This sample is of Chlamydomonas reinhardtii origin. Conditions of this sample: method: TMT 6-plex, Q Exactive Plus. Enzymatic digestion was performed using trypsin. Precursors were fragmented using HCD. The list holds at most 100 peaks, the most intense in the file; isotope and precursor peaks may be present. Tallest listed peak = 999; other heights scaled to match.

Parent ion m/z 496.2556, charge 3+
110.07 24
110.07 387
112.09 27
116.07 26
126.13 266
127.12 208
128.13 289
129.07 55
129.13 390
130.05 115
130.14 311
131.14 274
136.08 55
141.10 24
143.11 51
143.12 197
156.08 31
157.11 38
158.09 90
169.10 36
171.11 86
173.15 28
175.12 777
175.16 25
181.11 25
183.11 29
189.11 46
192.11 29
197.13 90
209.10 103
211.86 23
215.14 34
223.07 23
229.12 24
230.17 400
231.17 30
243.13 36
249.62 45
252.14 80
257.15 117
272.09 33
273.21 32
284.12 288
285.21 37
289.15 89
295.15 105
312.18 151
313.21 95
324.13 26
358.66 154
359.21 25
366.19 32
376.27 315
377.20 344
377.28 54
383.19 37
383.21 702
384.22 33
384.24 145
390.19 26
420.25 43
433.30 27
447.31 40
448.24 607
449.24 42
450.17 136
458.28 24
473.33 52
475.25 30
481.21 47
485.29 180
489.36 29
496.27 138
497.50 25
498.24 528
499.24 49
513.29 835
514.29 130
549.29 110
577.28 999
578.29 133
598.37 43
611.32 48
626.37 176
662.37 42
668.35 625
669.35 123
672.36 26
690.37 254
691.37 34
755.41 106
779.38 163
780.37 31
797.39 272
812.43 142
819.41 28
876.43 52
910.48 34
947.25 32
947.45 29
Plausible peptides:
1. [+229.1629]-M[+15.9949]AEIEGLDAHR (confidence 0.99)
Molecular formula: C59[13C]4H104N17[15N]O21S
Monoisotopic mass: 1485.7449 Da
Share of listed intensity explained: 80%
Bond coverage: 10 of 10
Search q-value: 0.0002
Protein: Histidinol dehydrogenase, chloroplastic (CHLRE_02g077350v5, A0A2K3E0A8)
Residues: 414-424
Order taken from the database: none
Peak annotations:
m/z 577.28: b3
m/z 513.29: b3-CH4SO
m/z 175.12: y1
m/z 383.21: y3
m/z 668.35: y6
m/z 448.24: b2
m/z 498.24: y4
m/z 230.17: whole tag
m/z 129.13: reporter
m/z 110.07: H immonium
m/z 377.20: b1
m/z 130.14: reporter
m/z 128.13: reporter
m/z 131.14: reporter
m/z 797.39: y7
m/z 126.13: reporter
m/z 690.37: b4
m/z 127.12: reporter
m/z 143.12: int. GL-CO
m/z 626.37: b4-CH4SO
m/z 779.38: y7-H2O
m/z 312.18: y2
m/z 384.24: b2-CH4SO
m/z 812.43: b6-CH4SO
m/z 578.29: b3 M+1
m/z 514.29: b3-CH4SO M+1
m/z 669.35: y6 M+1
m/z 549.29: a3
m/z 755.41: b5-CH4SO
m/z 295.15: y2-NH3
m/z 209.10: int. AH
m/z 158.09: y1-NH3
m/z 171.11: int. GL
m/z 876.43: b6
m/z 499.24: y4 M+1
m/z 611.32: y5
m/z 481.21: y4-NH3
m/z 249.62: y4²⁺
m/z 420.25: a2
m/z 662.37: a4
m/z 449.24: b2 M+1
m/z 157.11: y1-H2O
m/z 243.13: int. EI
m/z 910.48: y8
m/z 691.37: b4 M+1
m/z 215.14: int. EI-CO
m/z 384.22: y3 M+1
m/z 366.19: y3-NH3
m/z 231.17: whole tag M+1
m/z 192.11: y3²⁺
m/z 819.41: b5
m/z 112.09: R-NH3 immonium
m/z 672.36: b4-H2O
m/z 324.13: int. DAH
m/z 390.19: y7-H2O²⁺
m/z 181.11: int. AH-CO
m/z 229.12: int. LD